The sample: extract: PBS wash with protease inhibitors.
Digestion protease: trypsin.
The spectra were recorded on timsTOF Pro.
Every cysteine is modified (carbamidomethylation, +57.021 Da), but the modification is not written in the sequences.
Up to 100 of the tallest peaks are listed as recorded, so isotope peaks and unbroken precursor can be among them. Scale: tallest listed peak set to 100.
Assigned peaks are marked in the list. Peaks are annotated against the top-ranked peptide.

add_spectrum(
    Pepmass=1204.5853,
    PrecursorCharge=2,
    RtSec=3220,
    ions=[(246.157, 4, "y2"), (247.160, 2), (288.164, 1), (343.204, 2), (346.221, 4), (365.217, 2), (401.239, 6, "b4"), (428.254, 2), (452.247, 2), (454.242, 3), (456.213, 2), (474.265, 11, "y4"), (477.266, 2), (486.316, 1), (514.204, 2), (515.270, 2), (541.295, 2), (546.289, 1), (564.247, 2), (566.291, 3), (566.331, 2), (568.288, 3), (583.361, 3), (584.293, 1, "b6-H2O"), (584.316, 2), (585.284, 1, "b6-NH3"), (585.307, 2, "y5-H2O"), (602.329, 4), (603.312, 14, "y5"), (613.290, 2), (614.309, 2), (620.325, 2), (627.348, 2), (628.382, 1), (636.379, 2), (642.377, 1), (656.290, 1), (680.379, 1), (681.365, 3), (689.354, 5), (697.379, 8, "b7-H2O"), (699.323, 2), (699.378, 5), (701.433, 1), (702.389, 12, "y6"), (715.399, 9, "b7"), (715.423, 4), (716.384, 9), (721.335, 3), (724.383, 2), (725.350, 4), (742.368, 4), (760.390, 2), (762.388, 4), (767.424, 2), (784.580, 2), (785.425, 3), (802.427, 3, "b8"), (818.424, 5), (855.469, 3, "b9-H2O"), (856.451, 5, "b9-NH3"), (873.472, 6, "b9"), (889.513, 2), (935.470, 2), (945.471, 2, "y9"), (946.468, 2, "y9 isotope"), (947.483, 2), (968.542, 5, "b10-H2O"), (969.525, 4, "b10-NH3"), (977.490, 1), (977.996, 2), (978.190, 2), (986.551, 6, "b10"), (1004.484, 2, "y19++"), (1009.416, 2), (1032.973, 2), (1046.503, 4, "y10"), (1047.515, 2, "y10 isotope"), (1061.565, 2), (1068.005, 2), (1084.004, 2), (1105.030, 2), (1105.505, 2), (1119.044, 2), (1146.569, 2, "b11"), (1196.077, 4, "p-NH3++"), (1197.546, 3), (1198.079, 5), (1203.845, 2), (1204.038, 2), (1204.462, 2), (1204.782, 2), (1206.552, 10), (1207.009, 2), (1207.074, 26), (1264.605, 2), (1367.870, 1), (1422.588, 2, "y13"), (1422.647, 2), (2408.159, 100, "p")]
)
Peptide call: ISSINSISALCESTGADVEEVAR
Reliability: almost certain
Modifications: only the fixed ones; Elemental formula: C98H166N28O40S; Monoisotopic mass: 2407.1537 Da; Precursor mass error: +1.0 ppm; Share of listed intensity explained: 51%; Bonds covered: 12 of 22; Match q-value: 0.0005; Order taken from the database: I1-I4, N5-I7, E12-S13, G15-D17, E20-V21, A22-R23